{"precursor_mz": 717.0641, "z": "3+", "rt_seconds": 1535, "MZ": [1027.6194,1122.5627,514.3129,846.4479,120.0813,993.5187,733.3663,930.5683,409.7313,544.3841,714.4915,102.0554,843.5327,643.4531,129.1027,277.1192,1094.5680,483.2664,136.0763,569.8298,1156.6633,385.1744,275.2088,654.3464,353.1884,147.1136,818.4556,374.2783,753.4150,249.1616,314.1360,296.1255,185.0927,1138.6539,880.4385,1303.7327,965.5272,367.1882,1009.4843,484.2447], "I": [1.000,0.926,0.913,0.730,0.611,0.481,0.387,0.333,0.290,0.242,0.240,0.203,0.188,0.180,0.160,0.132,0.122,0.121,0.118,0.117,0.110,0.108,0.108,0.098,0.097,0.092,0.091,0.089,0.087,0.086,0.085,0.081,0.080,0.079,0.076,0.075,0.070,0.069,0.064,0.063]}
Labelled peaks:
y1 +K	147.1136
y2 +K	275.2088
y3 +V	374.2783
y5 +GI	544.3841
y6 +V	643.4531
y7 +A	714.4915
y8 +E	843.5327
y9 +S	930.5683
y10 +P	1027.6194
y10(2+)	514.3129
y11 +E	1156.6633
y12 +F	1303.7327
b6	733.3663
b6(2+)	367.1882
b7 +L	846.4479
b8 +F	993.5187
b9 +E	1122.5627
y1-18	129.1027
y11-18	1138.6539
y11-18(2+)	569.8298
a2	249.1616
a7	818.4556
a8	965.5272
a9	1094.5680
int. PS	185.0927
int. FE	277.1192
int. EPS-18	296.1255
int. EPS	314.1360
int. PSEA	385.1744
int. PSEAV	484.2447
Imm-E	102.0554
Imm-F	120.0813
Imm-Y	136.0763
Interpretation: LYDRNALFEPSEAVGIVKK
P(correct): 99%
Calculated monoisotopic mass: 2148.1579 Da
Mass error: +5.8 ppm
Share of listed intensity explained: 91%
Bonds covered: 12 of 18
Protein's organism: Acididesulfobacillus acetoxydans
Precursor neutral mass: 2148.170 Da
Order not fixed by the main ion series: L1-A6, G15-I16

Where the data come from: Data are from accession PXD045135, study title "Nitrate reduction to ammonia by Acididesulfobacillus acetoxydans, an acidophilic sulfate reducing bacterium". Sample: Acididesulfobacillus acetoxydans. Conditions of this sample: strain: DSM 29876; material: cells; medium: anoxic basal medium with glycerol and yeast extract; time: mid-exponential phase; treatment: sulfate as electron acceptor (20 mM sulfate). Protein digestion was performed with trypsin. Instrument used: Orbitrap Exploris 480. Fragmentation used: HCD.